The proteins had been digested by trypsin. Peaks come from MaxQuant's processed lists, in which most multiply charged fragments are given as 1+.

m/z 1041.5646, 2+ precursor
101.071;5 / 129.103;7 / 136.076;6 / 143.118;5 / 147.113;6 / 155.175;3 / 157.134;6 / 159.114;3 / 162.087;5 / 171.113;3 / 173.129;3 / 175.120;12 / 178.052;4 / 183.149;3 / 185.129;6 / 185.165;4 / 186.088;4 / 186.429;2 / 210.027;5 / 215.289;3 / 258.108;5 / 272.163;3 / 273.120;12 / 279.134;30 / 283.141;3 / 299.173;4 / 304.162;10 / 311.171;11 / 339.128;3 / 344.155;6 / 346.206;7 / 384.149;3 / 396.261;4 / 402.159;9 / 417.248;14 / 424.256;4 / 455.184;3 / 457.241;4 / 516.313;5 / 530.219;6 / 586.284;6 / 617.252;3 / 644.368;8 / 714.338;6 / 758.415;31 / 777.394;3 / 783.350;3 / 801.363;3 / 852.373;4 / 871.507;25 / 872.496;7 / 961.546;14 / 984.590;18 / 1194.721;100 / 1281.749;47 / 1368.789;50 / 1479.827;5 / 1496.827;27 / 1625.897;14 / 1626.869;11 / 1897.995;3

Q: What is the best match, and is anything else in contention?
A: AISGQEQSSPLLLNQVLER [secure]

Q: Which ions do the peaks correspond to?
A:
y(10): 1194.721
y(12): 1368.789
y(11): 1281.749
y(6): 758.415
y(13): 1496.827
y(7): 871.507
y(8): 984.590
y(3): 417.248
y(14): 1625.897
y(1): 175.120
internal-SGQ: 273.120
b(4)-H2O: 311.171
y(2): 304.162
internal-SGQE: 402.159
y(5): 644.368
b(6): 586.284
b(7): 714.338
a(2): 157.134
b(2): 185.129
y(13)-NH3: 1479.827
y(4): 516.313
immonium Q: 101.071
internal-QE: 258.108
internal-GQ: 186.088
b(5): 457.241
b(8): 801.363
b(8)-H2O: 783.350
y(17): 1897.995
b(3): 272.163

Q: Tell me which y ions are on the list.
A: y1, y2, y3, y4, y5, y6, y7, y8, y10, y11, y12, y13, y14 and y17.

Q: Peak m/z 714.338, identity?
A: The m/z 714.338 peak is b(7), meaning the first 7 residues (AISGQEQ), charge 1+.